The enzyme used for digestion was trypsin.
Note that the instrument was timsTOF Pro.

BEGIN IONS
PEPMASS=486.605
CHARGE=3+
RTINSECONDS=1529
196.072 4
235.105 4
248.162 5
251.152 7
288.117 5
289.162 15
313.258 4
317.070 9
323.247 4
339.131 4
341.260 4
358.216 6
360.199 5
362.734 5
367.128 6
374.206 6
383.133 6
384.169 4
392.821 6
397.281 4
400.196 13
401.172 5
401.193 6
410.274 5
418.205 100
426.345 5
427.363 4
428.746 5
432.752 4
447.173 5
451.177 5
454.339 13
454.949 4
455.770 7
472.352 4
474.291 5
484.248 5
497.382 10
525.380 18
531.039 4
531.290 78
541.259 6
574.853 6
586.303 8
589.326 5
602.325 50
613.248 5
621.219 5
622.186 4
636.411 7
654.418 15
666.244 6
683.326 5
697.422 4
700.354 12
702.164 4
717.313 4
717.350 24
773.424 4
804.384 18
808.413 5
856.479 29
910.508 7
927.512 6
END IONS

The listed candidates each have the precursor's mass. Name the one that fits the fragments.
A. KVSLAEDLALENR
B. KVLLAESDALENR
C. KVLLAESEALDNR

KVLLAESDALENR, option B.

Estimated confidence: secure, 99%
Peak labels:
internal-AES	288.12
y2	289.16
a3	313.26
b3-H2O	323.25
b3	341.26
internal-VLLA	397.28
y3-H2O	400.20
y3-NH3	401.17
y3	418.21
a4	426.35
b8++	428.75
b4	454.34
a5	497.38
b5	525.38
y4	531.29
y5	602.33
b6-H2O	636.41
b6	654.42
y6	717.35
y7	804.38
b8	856.48
b9	927.51